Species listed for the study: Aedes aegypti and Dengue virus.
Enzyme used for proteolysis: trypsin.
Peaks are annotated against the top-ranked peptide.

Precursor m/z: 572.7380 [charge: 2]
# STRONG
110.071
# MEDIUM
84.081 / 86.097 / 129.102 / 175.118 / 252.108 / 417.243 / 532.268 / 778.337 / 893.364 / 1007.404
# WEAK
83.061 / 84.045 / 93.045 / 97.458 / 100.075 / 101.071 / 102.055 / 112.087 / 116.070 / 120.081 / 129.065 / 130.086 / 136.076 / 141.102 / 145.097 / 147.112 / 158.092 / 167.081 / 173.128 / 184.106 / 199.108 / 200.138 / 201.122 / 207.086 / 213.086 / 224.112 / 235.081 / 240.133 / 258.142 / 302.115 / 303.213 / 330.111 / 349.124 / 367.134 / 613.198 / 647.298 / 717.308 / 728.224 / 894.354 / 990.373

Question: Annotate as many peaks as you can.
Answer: 175.118 is y1 +R, 417.243 is y3 +LE, 532.268 is y4 +D, 647.298 is y5 +D, 778.337 is y6 +M, 893.364 is y7 +D, 1007.404 is y8 +N, 252.108 is b2 +HN, 367.134 is b3 +D, 613.198 is b5 +MD, 728.224 is b6 +D, 158.092 is y1-NH3, 990.373 is y8-NH3, 235.081 is b2-NH3, 349.124 is b3-H2O, 224.112 is a2, 84.045 is imm. E-H2O, 86.097 is imm. L/I, 102.055 is imm. E, 110.071 is imm. H, 112.087 is imm. R-NH3

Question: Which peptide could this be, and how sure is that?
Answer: HNDMDDLER, secure, 99%

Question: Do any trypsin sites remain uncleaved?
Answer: No.